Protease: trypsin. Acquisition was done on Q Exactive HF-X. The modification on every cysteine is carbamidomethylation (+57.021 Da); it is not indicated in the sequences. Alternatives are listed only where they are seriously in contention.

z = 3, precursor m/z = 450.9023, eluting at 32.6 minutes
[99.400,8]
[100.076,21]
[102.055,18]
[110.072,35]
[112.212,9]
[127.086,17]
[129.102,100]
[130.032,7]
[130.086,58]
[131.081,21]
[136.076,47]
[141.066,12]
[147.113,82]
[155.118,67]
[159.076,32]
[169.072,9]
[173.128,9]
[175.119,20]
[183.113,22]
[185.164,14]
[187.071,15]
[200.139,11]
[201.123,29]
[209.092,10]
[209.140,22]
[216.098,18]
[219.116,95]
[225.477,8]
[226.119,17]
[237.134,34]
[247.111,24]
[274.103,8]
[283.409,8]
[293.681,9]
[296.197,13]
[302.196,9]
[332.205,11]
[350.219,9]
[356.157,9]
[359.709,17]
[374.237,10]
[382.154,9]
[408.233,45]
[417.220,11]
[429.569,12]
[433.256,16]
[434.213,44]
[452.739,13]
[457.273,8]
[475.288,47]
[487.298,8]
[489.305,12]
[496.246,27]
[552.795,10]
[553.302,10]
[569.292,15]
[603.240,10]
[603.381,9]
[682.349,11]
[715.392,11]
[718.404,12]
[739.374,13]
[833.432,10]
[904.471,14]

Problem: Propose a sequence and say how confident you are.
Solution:
#1 M(+15.99)VLSADDKTNIK 99%

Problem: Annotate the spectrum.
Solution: 129.102 is y1-H2O, 219.116 is a2, 147.113 is y1, 130.086 is y1-NH3, 475.288 is y4, 247.111 is b2, 183.113 is b2-CH4SO, 359.709 is y6 2+, 569.292 is b6-CH4SO, 904.471 is y8, 296.197 is b3-CH4SO, 452.739 is y8 2+, 718.404 is y6, 429.569 is p-CH4SO 3+, 332.205 is a3, 417.220 is y7 2+, 374.237 is y3, 833.432 is y7, 552.795 is y10 2+, 603.381 is y5, 293.681 is y5-NH3 2+, 302.196 is y5 2+, 457.273 is y4-H2O, 274.103 is internal-SAD

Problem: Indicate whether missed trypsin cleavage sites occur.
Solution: Cleavage did not occur after K8; the total is 1.

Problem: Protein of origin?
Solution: Hemoglobin subunit alpha-1/2 (Hba1, P01946), residues 1 to 12; it is shared, with other genes numbering 1.

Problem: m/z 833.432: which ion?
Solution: Peak at m/z 833.432, assigned y7: the last 7 residues (DDKTNIK), charge 1+.